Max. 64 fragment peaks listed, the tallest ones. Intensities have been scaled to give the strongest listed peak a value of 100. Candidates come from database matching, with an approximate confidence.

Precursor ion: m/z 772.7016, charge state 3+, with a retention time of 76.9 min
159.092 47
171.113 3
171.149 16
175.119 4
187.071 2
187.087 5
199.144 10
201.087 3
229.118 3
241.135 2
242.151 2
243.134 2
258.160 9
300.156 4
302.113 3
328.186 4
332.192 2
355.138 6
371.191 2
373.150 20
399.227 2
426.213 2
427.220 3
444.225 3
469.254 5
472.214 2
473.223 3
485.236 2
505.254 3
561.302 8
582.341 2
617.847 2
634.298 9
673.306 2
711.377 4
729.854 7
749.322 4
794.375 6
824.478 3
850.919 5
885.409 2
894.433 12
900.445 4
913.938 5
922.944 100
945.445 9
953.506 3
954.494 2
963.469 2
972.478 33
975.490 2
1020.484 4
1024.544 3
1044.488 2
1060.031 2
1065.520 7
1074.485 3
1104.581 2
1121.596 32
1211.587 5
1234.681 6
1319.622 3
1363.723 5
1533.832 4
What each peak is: y1 +R (175.119), y4 +QAM (505.254), y5 +E (634.298), y6 +D (749.322), y8 +PV (945.445), y8 2+ (473.223), y9 +E (1074.485), y11 2+ +RD (673.306), y12 2+ +L (729.854), y13 2+ +E (794.375), y14 2+ +L (850.919), y15 2+ +S (894.433), y16 2+ +G (922.944), y17 2+ +V (972.478), y18 2+ +W (1065.520), b2 +AD (187.071), b3 +W (373.150), b4 +V (472.214), y16-H2O 2+ (913.938), y17-H2O 2+ (963.469), b3-H2O (355.138), a4 (444.225), internal-LE (243.134), internal-DW (302.113), imm(W) (159.092)
ID: ADWVGSLELRDEPVDEQAMR [secure, 99%]
Elemental formula: C98H154N28O35S | Mass error: -1.0 ppm | Intensity explained: 62% | Bonds covered: 14 of 19 | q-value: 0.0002 | Order taken from the database: A1-D2, R10-D11, P13-V14, Q17-M19

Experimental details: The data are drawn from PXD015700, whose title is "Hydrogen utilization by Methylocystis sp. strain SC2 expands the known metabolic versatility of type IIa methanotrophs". Sample organism: Methylocystis hydrogenophila. Sample details: strain: SC2; material: cells. Digestion was done with trypsin. Instrument = Q Exactive.